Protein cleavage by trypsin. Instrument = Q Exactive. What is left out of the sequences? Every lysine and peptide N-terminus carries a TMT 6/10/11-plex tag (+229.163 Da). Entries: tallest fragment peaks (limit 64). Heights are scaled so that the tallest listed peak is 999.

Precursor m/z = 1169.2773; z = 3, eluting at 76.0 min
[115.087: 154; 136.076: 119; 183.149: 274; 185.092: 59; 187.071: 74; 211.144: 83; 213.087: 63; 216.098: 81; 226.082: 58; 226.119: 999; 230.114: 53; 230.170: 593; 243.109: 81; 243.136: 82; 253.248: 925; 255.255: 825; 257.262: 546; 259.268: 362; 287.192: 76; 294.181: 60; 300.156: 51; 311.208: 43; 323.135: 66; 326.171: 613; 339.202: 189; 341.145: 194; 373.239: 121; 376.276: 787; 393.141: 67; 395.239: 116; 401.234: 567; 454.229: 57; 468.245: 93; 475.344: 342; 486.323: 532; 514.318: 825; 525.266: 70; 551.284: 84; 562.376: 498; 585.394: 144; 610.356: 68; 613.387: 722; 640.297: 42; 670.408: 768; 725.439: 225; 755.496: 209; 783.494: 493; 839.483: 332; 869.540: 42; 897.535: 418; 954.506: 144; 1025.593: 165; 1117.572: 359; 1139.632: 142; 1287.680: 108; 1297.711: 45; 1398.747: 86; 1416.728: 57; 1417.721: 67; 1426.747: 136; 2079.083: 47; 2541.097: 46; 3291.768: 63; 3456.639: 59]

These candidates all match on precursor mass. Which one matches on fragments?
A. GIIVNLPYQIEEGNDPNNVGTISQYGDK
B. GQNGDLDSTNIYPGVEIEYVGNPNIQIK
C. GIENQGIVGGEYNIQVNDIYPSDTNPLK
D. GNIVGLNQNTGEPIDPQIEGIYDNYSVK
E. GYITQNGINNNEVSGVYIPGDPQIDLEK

Choice D, GNIVGLNQNTGEPIDPQIEGIYDNYSVK. Matched b and y ions stand at 2 for A, 2 for B, 2 for C, 20 for D and 2 for E.

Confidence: very high, 99%
Interpreted peaks:
136.076	immonium Y
183.149	PI-CO internal
185.092	DP-CO internal
187.071	GE internal
211.144	PI internal
213.087	DP internal
216.098	NT internal
226.119	PQ internal
230.170	intact tag
243.109	NQ internal
243.136	IE internal
287.192	b1+
300.156	IEG internal
326.171	PID internal
339.202	PQI internal
341.145	DPQ internal
373.239	a2+
376.276	y1+
393.141	YDN internal
401.234	b2+
454.229	IDPQ internal
468.245	PQIE internal
475.344	y2+
486.323	a3+
514.318	b3+
525.266	PQIEG internal
551.284	PIDPQ internal
562.376	y3+
585.394	a4+
613.387	b4+
670.408	b5+
725.439	y4+
755.496	a6+
783.494	b6+
839.483	y5+
869.540	a7+
897.535	b7+
954.506	y6+
1025.593	b8+
1117.572	y7+
1139.632	b9+
1287.680	y9+
1297.711	b11+
1398.747	a12+
1416.728	y10+
1417.721	y10+ isotope
1426.747	b12+